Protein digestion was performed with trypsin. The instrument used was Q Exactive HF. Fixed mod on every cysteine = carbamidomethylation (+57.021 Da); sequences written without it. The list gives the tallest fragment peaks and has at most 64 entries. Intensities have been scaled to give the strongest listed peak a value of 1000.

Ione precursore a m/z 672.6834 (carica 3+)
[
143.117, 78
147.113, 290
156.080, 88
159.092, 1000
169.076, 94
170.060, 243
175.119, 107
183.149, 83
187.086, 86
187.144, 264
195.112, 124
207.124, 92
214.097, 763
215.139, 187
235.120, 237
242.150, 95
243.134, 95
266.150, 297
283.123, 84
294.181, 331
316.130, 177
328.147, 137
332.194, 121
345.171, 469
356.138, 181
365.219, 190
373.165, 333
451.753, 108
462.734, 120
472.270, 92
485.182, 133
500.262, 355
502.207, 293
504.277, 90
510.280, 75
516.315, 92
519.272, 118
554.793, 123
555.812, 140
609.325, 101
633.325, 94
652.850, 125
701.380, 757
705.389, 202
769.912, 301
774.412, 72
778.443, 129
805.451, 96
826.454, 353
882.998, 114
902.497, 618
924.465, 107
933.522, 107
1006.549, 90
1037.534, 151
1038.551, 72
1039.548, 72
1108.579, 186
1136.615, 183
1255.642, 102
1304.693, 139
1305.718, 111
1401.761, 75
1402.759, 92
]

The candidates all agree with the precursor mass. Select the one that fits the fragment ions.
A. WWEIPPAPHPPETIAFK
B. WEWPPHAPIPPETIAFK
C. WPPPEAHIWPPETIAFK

The answer is A. Matched b and y ions: 14 for A, 8 for B and 8 for C.

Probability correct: 99%
Annotated peaks: y1 147.11 | y2 294.18 | y3 365.22 | y7 805.45 | y8 902.50 | y8++ 451.75 | y9 1039.55 | y10 1136.62 | y12 1304.69 | y12++ 652.85 | y13 1401.76 | y13++ 701.38 | b2 373.17 | b3 502.21 | a2 345.17 | int(TI-CO) 187.14 | int(PP) 195.11 | int(PH-CO) 207.12 | int(TI) 215.14 | int(PH) 235.12 | int(EI) 243.13 | int(PPA) 266.15 | int(WE) 316.13 | int(IAF) 332.19 | int(PPAPH) 500.26 | int(PPETIA) 609.33 | W immonium 159.09 | y13 M+1 1402.76